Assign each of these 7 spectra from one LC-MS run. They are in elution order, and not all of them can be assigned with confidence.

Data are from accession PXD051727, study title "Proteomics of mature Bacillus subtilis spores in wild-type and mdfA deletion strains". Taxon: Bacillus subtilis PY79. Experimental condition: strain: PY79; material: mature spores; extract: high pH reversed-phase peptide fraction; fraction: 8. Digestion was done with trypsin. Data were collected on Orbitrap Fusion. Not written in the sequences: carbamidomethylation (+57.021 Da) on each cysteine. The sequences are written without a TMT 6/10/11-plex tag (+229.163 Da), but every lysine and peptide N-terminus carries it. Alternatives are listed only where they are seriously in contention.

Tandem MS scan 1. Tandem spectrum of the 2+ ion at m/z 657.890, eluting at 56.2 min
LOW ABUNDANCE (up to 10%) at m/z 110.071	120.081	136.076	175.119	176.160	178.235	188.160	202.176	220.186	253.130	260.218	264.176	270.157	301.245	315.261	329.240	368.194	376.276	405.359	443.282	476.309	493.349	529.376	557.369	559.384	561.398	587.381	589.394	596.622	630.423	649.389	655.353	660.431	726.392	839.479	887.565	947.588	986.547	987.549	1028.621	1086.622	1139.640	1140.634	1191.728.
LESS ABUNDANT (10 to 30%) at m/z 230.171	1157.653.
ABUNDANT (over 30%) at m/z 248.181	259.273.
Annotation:
175.119  y1 +R
655.353  y7
726.392  y8 +A
839.479  y9 +I
986.547  y10 +F
329.240  b1 +V
476.309  b2 +F
589.394  b3 +I
660.431  b4 +A
270.157  y2-H2O
301.245  a1
561.398  a3
120.081  imm F
230.171  whole tag
Likeliest peptide: VFIAPVGGGP(+15.99)R (30%); or VFIAP(+15.99)VGGGPR (10%)
The fragments leave the site open.

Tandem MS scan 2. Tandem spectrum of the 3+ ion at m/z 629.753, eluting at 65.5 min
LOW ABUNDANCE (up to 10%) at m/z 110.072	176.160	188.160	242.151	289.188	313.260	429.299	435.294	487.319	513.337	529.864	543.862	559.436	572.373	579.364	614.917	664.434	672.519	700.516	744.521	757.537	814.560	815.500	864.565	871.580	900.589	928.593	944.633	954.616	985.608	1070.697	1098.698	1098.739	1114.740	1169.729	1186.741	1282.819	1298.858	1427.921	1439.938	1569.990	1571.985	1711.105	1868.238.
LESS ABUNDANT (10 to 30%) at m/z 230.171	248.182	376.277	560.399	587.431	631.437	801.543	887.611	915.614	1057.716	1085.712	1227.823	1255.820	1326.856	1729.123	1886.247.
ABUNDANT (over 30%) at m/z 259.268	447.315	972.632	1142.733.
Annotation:
376.277  y1 +K
447.315  y2 +A
560.399  y3 +I
631.437  y4 +A
744.521  y5 +L
801.543  y6 +G
1186.741  y11
587.431  b1 +K
700.516  b2 +L
757.537  b3 +G
814.560  b4 +G
915.614  b5 +T
972.632  b6 +G
1085.712  b7 +L
1142.733  b8 +G
1255.820  b9 +L
1326.856  b10 +A
1439.938  b11 +I
954.616  b6-H2O
559.436  a1
672.519  a2
887.611  a5
944.633  a6
1057.716  a7
1114.740  a8
1227.823  a9
1298.858  a10
1886.247  prec
242.151  int GLA
230.171  whole tag
Likeliest peptide: KLGGTGLGLAIAK picked at isotope +1 (99%)
Monoisotopic mass: 1885.2333 Da | Residues the ladder does not order: none

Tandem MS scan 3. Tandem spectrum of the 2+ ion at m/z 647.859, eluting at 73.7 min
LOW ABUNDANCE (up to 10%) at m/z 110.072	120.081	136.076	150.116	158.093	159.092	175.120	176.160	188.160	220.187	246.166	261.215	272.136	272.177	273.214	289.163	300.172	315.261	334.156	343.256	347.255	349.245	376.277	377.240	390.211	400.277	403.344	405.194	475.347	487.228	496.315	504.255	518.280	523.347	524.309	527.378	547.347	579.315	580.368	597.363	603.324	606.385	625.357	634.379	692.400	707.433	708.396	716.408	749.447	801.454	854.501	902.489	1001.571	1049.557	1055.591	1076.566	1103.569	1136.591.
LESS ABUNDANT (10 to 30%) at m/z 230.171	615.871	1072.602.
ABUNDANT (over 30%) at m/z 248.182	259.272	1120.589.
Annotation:
175.120  y1 +R
289.163  y2 +N
390.211  y3 +T
504.255  y4 +N
603.324  y5 +V
716.408  y6 +L
377.240  b1 +F
579.315  b2 +W(+15.99)
692.400  b3 +L
158.093  y1-NH3
272.136  y2-NH3
487.228  y4-NH3
1103.569  b7-NH3
349.245  a1
120.081  imm F
159.092  imm W
230.171  whole tag
Likeliest peptide: FW(+15.99)LVNTNR (75%)

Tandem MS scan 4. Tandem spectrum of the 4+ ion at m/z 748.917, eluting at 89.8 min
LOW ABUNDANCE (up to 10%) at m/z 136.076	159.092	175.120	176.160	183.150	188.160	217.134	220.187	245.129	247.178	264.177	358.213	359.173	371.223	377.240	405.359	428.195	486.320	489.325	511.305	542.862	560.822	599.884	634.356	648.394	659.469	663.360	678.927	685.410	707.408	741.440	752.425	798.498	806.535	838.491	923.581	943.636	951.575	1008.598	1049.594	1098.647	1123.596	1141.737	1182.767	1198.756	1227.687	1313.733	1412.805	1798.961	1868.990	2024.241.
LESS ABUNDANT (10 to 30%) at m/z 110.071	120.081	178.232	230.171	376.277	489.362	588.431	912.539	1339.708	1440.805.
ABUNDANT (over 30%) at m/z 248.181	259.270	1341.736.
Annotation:
376.277  y1 +K
489.362  y2 +L
588.431  y3 +V
659.469  y4 +A
806.535  y5 +F
1008.598  y7 +N(+0.98)S
741.440  b4
371.223  b4^2
838.491  b5 +P
951.575  b6 +I
1098.647  b7 +F
1227.687  b8 +E
1341.736  b9 +N
1440.805  b10 +V
1798.961  b13 +PFN
923.581  a6
1313.733  a9
1412.805  a10
358.213  int PIF
359.173  int PFN
110.071  imm H
120.081  imm F
230.171  whole tag
Likeliest peptide: RAFHPIFENVPFNSVN(+0.98)SFAVLK (85%)
Monoisotopic mass: 2991.6376 Da | Residues the ladder does not order: R1-H4, P11-N13, S14-V15, N16-S17

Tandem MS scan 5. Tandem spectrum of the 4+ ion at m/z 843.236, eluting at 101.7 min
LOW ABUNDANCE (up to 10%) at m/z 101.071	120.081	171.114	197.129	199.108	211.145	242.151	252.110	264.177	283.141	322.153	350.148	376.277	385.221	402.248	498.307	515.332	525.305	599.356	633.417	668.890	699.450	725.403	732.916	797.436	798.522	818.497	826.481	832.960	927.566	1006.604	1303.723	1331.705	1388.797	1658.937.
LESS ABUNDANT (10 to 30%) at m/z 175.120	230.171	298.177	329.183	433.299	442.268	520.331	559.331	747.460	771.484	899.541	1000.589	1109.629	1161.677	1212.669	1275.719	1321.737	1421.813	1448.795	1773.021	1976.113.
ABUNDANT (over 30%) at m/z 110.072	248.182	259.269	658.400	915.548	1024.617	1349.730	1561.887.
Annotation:
376.277  y1 +K
433.299  y2 +G
520.331  y3 +S
633.417  y4 +L
747.460  y5 +N
818.497  y6 +A
915.548  y7 +P
1109.629  y9 +GH
559.331  b3 +VTE
658.400  b4 +V
771.484  b5 +L
899.541  b6 +Q
1000.589  b7 +T
1212.669  b9 +PD
1349.730  b10 +H
1448.795  b11 +V
1561.887  b12 +L
1658.937  b13 +P
1976.113  b16 +LFG
1275.719  b22^2
1321.737  a10
171.114  int GL
199.108  int TP
211.145  int LP
242.151  int LQ
283.141  int PAN
350.148  int PDH
442.268  int VLQT
599.356  int PLFGLA
101.071  imm Q
110.072  imm H
120.081  imm F
230.171  whole tag
Likeliest peptide: VTEVLQTPDHVLPLFGLAVGHPANLSGK picked at isotope +2 (99%)
Monoisotopic mass: 3366.9069 Da | Residues the ladder does not order: V1-E3, P8-D9, L14-G16, L17-V19, G20-H21

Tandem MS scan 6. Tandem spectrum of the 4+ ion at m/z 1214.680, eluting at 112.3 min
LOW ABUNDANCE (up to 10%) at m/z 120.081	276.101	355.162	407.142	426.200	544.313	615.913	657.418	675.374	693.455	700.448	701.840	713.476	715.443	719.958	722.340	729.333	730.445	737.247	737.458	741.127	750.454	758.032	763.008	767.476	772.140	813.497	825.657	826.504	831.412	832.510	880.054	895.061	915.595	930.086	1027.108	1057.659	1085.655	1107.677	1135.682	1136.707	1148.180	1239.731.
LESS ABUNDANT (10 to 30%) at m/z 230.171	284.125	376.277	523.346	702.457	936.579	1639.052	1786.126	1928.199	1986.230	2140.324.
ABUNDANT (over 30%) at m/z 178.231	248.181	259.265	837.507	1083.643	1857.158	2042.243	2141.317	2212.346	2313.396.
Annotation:
376.277  y1 +K
523.346  y2 +F
693.455  y4 +GI
837.507  y6 +GS
936.579  y7 +V
1083.643  y8 +F
1239.731  y10 +GV
702.457  b2 +KD
713.476  b7^2
763.008  b8^2 +V
1639.052  b9 +N
1786.126  b10 +F
1857.158  b11 +A
1928.199  b12 +A
2042.243  b14 +GG
2141.317  b15 +V
2212.346  b16 +A
2313.396  b17 +T
284.125  int PAD
355.162  int PADA
407.142  int M(+15.99)MQ
426.200  int PADAA
120.081  imm F
230.171  whole tag
Likeliest peptide: KDGKLPVVNFAAGGVATPADAALM(+15.99)MQLGADGVFVGSGIFK picked at isotope +3 (45%); or KDGKLPVVNFAAGGVATPADAALMM(+15.99)QLGADGVFVGSGIFK picked at isotope +3 (45%)
The fragments leave the site open.

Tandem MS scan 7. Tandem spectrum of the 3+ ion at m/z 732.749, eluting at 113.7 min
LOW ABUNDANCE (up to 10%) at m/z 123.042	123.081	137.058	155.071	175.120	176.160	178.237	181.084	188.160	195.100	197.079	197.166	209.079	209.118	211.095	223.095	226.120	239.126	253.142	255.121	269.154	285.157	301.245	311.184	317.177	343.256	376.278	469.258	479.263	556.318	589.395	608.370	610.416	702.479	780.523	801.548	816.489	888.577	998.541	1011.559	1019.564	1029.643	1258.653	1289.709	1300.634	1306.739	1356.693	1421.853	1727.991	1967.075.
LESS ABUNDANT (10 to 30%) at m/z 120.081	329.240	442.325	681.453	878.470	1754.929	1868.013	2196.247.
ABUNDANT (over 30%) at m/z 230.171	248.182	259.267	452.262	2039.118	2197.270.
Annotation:
175.120  y1 +R
469.258  y3 +FF
1754.929  y18
1868.013  y19 +I
329.240  b1 +V
442.325  b2 +I
610.416  b4 +PA
681.453  b5 +A
780.523  b6 +V
1727.991  b17
1300.634  y13-NH3
301.245  a1
2196.247  prec
120.081  imm F
230.171  whole tag
Likeliest peptide: VIPAAVVGAAVAGGLTEFFR with a sodium ion in place of a proton (+21.982 Da); the site is not settled (40%)